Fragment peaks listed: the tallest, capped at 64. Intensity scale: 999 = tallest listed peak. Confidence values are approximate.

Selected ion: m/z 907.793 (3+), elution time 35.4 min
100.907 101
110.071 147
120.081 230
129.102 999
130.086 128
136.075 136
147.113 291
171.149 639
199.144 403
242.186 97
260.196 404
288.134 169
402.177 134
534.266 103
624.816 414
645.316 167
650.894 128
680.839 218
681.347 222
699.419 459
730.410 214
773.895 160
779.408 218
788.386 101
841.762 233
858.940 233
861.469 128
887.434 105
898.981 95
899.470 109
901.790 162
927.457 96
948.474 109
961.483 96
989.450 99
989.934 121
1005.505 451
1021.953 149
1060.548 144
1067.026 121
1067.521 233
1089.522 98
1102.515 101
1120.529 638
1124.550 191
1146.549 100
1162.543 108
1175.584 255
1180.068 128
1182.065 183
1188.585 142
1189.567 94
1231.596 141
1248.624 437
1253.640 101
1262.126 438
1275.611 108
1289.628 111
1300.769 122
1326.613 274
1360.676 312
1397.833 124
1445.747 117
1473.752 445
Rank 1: VVFQDLCRVDNAIKDGSMGENAVLK, probability 0.99
Mods: none | Formula: C116H193N33O38S2 | Intensity explained: 71% | Backbone bonds with an ion: 19 of 24 | From protein: 2,3-bisphosphoglycerate-independent phosphoglycerate mutase (gpmI, B2UMU5) | Protein positions: 81-105 | Observed mass: 2720.357 Da | Residues whose order the peaks leave open: L6-R8, S17-M18, G19-E20
What each peak is:
Imm-F: 120.081
y1-H2O: 129.102
y1-NH3: 130.086
y1: 147.113
a2: 171.149
b2: 199.144
y2-H2O: 242.186
y2: 260.196
y12^2+: 624.816
b11^2+: 645.316
b12^2+: 680.839
y13^2+: 681.347
y7: 730.410
y15^2+: 773.895
b15^2+: 858.940
parent-H2O^3+: 901.790
y9: 948.474
b8: 961.483
y10: 1005.505
b9: 1060.548
y20^2+: 1067.026
b20^2+: 1089.522
y11-H2O: 1102.515
y11: 1120.529
y21^2+: 1124.550
b21^2+: 1146.549
b10: 1175.584
y22-NH3^2+: 1180.068
b22^2+: 1182.065
y22^2+: 1188.585
b23^2+: 1231.596
y12: 1248.624
y23^2+: 1262.126
b11: 1289.628
b12: 1360.676
a13: 1445.747
b13: 1473.752
Likely interfering peptide: YRVDGALYEMQPPPVHLSVPVISR/3 at m/z 908.48, with b4 534.266, b9 1067.521, y12 1300.769, b11 1326.613, y13 1397.833

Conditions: This sample is of Akkermansia muciniphila ATCC BAA-835 origin. Sample conditions: strain: MucT (ATCC BAA-835); material: cells; medium: basal medium; treatment: vehicle control; time: 21 h. The digest was prepared with trypsin. Tandem mass spectra were obtained on Orbitrap Exploris 480 by means of HCD fragmentation.